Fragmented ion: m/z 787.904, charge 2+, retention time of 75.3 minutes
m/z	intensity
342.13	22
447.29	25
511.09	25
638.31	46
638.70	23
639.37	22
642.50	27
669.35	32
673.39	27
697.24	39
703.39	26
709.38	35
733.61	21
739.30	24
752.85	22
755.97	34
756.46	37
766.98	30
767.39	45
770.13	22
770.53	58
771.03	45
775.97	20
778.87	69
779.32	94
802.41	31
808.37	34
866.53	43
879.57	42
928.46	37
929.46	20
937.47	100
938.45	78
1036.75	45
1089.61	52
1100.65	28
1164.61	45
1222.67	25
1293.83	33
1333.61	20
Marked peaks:
ion	m/z
b7+	638.31
b8+	709.38
y15++	752.85
y7+	767.39
p-H2O++	779.32
b9+	808.37
y8+	866.53
y9+	937.47
y10+	1036.75
y12+	1164.61
y13+	1293.83
Sequences that fit:
1) APIEGAVAVM[+15.9949]SLSDAK	99%
PTMs: oxidation on M10; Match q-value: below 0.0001; Stretches of unproven order: P2-I3, G5-A6, M10-K16

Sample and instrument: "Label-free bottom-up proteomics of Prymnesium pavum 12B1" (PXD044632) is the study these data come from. The sample is from Prymnesium parvum. Experimental condition: strain: 12B1; material: lyophilized cell pellet; extract: tryptic peptides (urea/SDS lysate). The digest was prepared with trypsin. Fragmentation: CID; instrument: Orbitrap Fusion. Low-resolution MS/MS; allow 0.5 m/z on fragment masses.